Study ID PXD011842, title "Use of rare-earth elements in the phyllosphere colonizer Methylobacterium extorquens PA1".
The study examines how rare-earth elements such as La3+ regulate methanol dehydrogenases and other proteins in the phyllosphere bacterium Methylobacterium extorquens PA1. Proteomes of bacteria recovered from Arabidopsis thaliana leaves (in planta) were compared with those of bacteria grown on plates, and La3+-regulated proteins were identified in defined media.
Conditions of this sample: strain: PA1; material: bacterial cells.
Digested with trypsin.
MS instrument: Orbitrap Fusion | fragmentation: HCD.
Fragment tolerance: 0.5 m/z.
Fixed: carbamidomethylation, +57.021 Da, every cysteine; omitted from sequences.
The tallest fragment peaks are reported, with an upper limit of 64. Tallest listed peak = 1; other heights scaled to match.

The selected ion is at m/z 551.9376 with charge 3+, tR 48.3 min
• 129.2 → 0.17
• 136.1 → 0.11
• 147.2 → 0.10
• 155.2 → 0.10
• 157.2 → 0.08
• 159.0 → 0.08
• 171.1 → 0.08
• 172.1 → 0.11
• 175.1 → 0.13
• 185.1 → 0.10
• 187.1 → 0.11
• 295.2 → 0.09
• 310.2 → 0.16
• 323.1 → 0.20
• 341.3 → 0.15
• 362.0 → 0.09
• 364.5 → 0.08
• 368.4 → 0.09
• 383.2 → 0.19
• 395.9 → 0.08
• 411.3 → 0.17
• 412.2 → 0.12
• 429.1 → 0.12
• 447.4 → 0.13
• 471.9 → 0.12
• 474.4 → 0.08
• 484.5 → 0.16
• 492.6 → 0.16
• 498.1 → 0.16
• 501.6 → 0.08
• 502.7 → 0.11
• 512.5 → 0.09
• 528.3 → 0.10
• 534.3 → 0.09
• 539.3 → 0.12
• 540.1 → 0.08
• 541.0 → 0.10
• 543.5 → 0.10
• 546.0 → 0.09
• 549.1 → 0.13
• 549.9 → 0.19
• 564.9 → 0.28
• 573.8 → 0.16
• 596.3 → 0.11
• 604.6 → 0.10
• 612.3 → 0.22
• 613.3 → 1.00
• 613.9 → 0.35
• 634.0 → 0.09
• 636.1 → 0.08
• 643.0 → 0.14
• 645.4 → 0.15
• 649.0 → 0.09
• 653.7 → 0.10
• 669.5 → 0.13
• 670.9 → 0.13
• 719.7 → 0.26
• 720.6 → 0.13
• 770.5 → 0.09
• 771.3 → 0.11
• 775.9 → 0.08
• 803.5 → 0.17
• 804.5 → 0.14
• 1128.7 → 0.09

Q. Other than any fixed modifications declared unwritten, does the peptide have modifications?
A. No, none to report.

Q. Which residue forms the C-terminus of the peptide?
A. Arginine, i.e. R.

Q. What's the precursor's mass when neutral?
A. It is 1652.791 Da, since (m/z − 1.00728) × 3 gives that value.

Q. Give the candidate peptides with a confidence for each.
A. QASAAPPDLSAFDAHR - high, 99%

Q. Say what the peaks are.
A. y_11 2+ (613.3), y_10 2+ (564.9), y_3 (383.2), b_5-H2O (411.3), y_7 (803.5), y_4 (498.1), y_5 (645.4), y_1 (175.1), b_5 (429.1), a_2 (172.1), y_2-NH3 (295.2), y_10 (1128.7), y_12 2+ (649.0), b_13 2+ (636.1)

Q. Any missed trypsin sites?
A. Count: 0.

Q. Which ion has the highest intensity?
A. Ion y_11 2+ is the peak at m/z 613.3: the last 11 residues (PPDLSAFDAHR), charge 2+.

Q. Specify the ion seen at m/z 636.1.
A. The ion at m/z 636.1 is b_13 2+, corresponding to the first 13 residues (QASAAPPDLSAFD), charge 2+.